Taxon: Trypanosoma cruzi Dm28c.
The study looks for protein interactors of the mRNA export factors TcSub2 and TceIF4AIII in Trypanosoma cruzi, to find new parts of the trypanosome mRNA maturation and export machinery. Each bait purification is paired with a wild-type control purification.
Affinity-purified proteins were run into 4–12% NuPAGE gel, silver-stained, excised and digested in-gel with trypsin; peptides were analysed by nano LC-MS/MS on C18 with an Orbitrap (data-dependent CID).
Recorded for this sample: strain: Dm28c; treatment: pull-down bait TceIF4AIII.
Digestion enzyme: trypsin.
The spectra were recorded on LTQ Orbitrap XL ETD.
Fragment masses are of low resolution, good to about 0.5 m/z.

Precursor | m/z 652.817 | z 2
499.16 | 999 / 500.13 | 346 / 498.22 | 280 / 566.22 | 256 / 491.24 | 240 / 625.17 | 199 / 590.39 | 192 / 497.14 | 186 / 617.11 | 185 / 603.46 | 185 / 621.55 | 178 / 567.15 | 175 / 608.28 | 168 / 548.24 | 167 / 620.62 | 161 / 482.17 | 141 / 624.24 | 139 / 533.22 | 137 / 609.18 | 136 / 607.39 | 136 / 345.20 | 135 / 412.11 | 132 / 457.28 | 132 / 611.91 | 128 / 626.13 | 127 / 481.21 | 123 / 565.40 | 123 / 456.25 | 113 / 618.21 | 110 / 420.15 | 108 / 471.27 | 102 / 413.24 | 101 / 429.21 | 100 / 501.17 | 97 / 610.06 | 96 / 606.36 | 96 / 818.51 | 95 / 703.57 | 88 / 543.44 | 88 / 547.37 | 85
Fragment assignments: 420.15 (y4), 491.24 (y5), 590.39 (y6), 703.57 (y7), 818.51 (y8), 547.37 (y11 2+)
Proposed peptide: GPGGAM(+15.99)DLVASGTR
Certainty: 0.90
Share of listed intensity explained: 12%; Cleavages seen: 6 of 13; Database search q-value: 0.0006; Protein: Succinyl-CoA:3-ketoacid-coenzyme A transferase (TCDM_01578, V5DQB8); Location: 395-408; Observed mass: 1303.619 Da; Order taken from the database: G1-G3, G4-M6, S11-R14